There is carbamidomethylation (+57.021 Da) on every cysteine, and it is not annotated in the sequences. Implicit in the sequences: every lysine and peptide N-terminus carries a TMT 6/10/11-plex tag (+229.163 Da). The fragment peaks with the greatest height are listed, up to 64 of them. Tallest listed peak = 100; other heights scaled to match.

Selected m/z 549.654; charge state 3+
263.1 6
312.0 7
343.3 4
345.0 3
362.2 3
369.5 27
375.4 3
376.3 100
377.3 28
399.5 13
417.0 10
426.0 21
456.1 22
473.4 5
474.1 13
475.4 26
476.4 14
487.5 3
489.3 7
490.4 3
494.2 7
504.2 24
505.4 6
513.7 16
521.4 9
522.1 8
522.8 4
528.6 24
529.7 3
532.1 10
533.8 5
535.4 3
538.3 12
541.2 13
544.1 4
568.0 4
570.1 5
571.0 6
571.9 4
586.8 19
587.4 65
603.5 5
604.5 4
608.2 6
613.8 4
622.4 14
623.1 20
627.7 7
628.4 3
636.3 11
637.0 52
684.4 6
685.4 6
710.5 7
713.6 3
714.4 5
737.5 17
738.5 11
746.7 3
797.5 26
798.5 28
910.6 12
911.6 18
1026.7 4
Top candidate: IPDEIIDM[+15.9949]VK
How sure: very strong, 99%
Mods: oxidation on M8 | Chemical formula: C68[13C]8H129N13[15N]2O22S | Intensity explained: 43% | Cleavages seen: 7 of 9 | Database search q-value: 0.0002 | Residues whose order the peaks leave open: P2-E4
Annotated peaks:
343.3,b1
369.5,y4(2+)
376.3,y1
377.3,y1+i
399.5,b5(2+)
426.0,y5(2+)
456.1,b6(2+)
475.4,y2
513.7,b7(2+)
586.8,b8(2+)
622.4,y3
636.3,b9(2+)
684.4,b4
737.5,y4
797.5,b5
910.6,b6

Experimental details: Organism(s): Homo sapiens. Sample conditions: run type: fraction series; strain: Jurkat; material: cells; health: T-cell acute lymphoblastic leukemia cell line; time: 4 hours; tmt channels: vehicle (DMSO) x3, ALV1 1 µM, ALV2 1 µM; fraction: 18. The proteins were cleaved with trypsin. Instrument: Orbitrap Fusion Lumos, CID. Expect fragment mass errors of up to 0.5 m/z.